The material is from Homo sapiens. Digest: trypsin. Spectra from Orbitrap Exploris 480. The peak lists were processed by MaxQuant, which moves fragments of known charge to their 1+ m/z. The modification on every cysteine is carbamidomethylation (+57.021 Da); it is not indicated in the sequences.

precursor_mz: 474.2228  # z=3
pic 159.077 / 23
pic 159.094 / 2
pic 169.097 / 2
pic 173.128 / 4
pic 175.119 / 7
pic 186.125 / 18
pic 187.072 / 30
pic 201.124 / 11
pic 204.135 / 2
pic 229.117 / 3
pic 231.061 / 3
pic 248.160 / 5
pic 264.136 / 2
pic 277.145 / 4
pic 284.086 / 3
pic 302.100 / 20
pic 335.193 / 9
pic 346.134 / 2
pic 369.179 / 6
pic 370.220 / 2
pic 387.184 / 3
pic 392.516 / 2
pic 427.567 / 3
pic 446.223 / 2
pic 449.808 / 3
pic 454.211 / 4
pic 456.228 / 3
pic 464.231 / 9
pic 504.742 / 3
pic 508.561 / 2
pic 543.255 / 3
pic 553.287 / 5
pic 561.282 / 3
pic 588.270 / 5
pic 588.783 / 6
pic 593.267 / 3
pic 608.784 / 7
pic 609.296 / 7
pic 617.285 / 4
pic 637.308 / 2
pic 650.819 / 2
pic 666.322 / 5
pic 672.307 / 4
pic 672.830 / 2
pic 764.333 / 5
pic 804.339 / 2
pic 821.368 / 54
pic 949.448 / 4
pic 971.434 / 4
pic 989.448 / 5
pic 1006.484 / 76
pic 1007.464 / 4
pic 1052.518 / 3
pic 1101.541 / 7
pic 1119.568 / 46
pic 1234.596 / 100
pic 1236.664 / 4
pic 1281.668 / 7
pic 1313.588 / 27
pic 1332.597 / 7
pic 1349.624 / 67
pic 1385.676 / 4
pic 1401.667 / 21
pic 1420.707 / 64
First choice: ADDLGKGGNEESTK
ID confidence: 0.99
Theoretical neutral mass: 1419.6478 Da
Precursor error: -0.8 ppm
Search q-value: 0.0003
From protein: Superoxide dismutase [Cu-Zn] (SOD1, P00441)
Protein positions: 124-137
Assignments: y12 1234.60, y10 1006.48, y13 1349.62, y8 821.37, y11 1119.57, b2 187.07, a2 159.08, b3 302.10, internal-GK 186.13, internal-DL-CO 201.12, y4 464.23, y3 335.19, y13-NH3 1332.60, y10-NH3 989.45, y2 248.16, internal-DD 231.06, b3-H2O 284.09, internal-DL 229.12, y4-H2O 446.22, y8-NH3 804.34, y3-H2O 2+ 159.09